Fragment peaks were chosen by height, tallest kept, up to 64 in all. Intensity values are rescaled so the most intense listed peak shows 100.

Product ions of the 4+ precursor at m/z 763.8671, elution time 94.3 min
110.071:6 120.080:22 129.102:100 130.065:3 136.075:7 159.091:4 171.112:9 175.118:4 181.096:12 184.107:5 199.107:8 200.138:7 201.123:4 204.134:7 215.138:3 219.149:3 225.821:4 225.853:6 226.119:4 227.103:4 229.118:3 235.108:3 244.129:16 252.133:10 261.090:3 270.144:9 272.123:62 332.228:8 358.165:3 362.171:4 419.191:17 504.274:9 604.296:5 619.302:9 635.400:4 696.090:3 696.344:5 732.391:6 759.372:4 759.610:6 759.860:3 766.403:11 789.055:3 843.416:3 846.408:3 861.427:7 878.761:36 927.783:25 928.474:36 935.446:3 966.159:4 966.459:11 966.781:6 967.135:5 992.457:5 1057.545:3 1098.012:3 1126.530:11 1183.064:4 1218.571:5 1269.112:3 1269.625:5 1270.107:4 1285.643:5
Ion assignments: 204.134 [y2]; 332.228 [y3]; 504.274 [y5]; 619.302 [y6]; 732.391 [y7]; 861.427 [y8]; 992.457 [y9]; 1098.012 [y20^2]; 1126.530 [y21^2]; 1183.064 [y22^2]; 789.055 [y22^3]; 1269.112 [y24^2]; 846.408 [y24^3]; 878.761 [y25^3]; 927.783 [y26^3]; 696.090 [y26^4]; 272.123 [b2]; 419.191 [b3]; 843.416 [y8-18]; 129.102 [a1]; 244.129 [a2]; 759.372 [precursor-18^4]; 759.610 [precursor-17^4]; 171.112 [IG internal]; 181.096 [PT-18 internal]; 199.107 [PT internal]; 201.123 [VE-28 internal]; 215.138 [TL internal]; 229.118 [VE internal]; 252.133 [PTA-18 internal]; 261.090 [ME internal]; 270.144 [PTA internal]; 120.080 [imm F]; 696.344 [y26^4 isotope]; 759.860 [precursor-17^4 isotope]
Proposed sequence: (cam)-VDFPTAIGMVVERDDGSTLMEIDGDKGK 0.60; else VD(cam)FPTAIGMVVERDDGSTLMEIDGDKGK 0.10; else something else 0.30

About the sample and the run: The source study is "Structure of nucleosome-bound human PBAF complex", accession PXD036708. The sample was taken from Homo sapiens. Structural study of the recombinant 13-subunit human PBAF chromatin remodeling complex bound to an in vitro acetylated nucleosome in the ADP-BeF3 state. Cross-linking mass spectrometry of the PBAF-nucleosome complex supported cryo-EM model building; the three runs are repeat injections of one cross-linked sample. Experimental condition: strain: Expi293F; material: purified recombinant PBAF complex bound to acetylated nucleosome; treatment: DSS cross-linking with ADP-BeF3. Proteolytic enzyme: trypsin. Spectra from Q Exactive, fragmentation method HCD.